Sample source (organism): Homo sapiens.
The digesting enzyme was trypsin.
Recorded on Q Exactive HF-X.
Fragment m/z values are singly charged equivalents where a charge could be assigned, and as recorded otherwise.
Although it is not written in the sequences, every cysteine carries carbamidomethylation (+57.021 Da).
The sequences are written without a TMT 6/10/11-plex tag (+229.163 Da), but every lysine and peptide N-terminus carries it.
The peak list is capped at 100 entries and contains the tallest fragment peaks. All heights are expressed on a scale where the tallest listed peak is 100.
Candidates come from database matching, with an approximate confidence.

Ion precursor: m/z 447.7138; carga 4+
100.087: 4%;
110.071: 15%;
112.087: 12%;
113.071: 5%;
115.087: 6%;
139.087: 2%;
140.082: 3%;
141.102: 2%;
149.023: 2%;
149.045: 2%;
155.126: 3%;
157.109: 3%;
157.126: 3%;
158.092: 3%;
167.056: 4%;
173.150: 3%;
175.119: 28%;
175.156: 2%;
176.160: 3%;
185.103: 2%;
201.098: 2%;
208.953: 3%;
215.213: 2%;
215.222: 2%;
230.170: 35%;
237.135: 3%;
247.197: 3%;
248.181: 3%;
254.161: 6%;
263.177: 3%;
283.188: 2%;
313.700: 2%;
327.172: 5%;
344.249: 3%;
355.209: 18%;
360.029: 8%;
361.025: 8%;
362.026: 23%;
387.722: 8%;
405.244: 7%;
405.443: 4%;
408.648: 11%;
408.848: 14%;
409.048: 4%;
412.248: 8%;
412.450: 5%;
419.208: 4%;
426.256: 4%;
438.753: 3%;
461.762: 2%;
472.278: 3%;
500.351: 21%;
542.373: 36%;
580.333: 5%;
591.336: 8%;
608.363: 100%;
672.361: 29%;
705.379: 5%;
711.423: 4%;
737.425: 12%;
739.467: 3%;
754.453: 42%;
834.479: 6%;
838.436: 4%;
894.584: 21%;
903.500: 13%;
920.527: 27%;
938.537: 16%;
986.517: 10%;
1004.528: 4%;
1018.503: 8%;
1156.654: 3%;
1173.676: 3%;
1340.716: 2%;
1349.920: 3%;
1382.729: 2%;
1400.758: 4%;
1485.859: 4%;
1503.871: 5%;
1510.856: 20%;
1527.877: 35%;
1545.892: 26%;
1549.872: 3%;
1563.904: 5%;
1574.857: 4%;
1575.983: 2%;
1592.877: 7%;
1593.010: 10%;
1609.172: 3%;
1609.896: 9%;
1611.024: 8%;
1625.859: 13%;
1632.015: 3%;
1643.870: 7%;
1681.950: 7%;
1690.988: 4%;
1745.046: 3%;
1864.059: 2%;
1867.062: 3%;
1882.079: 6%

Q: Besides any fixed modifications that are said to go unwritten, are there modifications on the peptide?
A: Yes, this peptide has phosphorylation on T4, phosphorylation on S6 and oxidation on M10.

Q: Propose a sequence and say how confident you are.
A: RRET(ph)PS(ph)PRPM(ox)R (99%)

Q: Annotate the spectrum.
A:
- imm(R-NH3), 112.087
- y1-H2O, 157.109
- y1-NH3, 158.092
- y1, 175.119
- cleaved tag, 230.170
- b2-NH3^2+, 263.177
- y3-CH4SO, 355.209
- y3, 419.208
- b5-H3PO4^2+, 426.256
- b2, 542.373
- y5-CH4SO, 608.363
- y5, 672.361
- b4-H3PO4, 754.453
- y7-H3PO4, 838.436
- b6-H3PO4, 1018.503

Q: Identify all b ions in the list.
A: b2.

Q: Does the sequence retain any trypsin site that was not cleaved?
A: It contains 2, located after R1 and R2.

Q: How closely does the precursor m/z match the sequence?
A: Expected m/z 447.7139; deviation -0.3 ppm.

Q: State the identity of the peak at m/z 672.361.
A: The ion at m/z 672.361 is y5, corresponding to the last 5 residues (PRPMR), charge 1+.